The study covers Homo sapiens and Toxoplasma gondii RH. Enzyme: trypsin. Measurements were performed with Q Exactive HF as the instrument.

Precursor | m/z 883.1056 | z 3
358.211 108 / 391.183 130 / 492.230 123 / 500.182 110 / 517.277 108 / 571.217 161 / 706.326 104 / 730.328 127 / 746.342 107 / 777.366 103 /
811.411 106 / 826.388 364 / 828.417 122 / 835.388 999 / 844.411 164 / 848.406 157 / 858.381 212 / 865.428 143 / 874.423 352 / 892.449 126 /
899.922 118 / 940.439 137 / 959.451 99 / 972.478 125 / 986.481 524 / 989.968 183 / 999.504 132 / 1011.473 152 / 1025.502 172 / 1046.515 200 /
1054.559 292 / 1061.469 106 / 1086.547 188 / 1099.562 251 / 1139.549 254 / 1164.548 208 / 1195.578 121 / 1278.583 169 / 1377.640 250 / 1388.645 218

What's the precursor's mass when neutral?
2646.295 Da, found by subtracting 1.00728 from the m/z and multiplying the difference by 3.

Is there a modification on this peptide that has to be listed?
No, nothing to report.

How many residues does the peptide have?
24 amino acid residues.

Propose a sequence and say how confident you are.
LQQDLAVIDHHVNSTQAADVTKDE
Reliability: 0.99

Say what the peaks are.
391.183: y3 | 492.230: y4 | 706.326: y6 | 777.366: y7 | 826.388: y15^2 | 848.406: y8 | 940.439: y17^2 | 989.968: y18^2 | 1025.502: y19^2 | 1139.549: y21^2 | 1164.548: y11 | 1278.583: y12 | 1377.640: y13

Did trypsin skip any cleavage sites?
1 skipped, after K22.